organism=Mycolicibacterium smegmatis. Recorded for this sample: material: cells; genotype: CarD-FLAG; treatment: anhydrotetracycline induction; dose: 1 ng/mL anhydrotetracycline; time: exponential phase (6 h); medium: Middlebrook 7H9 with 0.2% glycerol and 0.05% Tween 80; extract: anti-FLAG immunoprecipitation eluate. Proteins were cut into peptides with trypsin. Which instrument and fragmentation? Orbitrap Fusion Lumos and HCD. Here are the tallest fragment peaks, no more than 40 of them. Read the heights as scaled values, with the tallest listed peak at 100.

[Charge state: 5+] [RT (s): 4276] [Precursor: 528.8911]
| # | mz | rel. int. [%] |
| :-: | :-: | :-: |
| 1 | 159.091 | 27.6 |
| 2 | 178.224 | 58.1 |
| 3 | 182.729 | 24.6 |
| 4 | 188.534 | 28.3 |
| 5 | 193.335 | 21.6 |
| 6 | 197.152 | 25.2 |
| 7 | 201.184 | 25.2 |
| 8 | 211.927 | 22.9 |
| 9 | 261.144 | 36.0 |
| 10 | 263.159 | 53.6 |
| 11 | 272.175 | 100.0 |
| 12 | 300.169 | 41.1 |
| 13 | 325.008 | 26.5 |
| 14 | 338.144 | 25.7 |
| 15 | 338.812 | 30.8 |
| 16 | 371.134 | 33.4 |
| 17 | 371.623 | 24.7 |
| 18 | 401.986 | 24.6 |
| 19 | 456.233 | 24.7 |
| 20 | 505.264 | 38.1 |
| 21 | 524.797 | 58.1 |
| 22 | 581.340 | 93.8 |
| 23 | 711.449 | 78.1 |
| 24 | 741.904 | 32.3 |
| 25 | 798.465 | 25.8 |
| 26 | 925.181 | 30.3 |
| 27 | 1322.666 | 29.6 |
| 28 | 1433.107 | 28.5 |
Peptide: QRPQVWDVLEEVIAEHPVLLNR
P(correct): 60%
Other possibilities: another sequence or form (40%)
Peak annotations: 711.449 (y6); 524.797 (y9^2+ +AEH); 581.340 (y10^2+ +I); 505.264 (b8^2+); 338.144 (internal-AEH); 159.091 (Imm-W)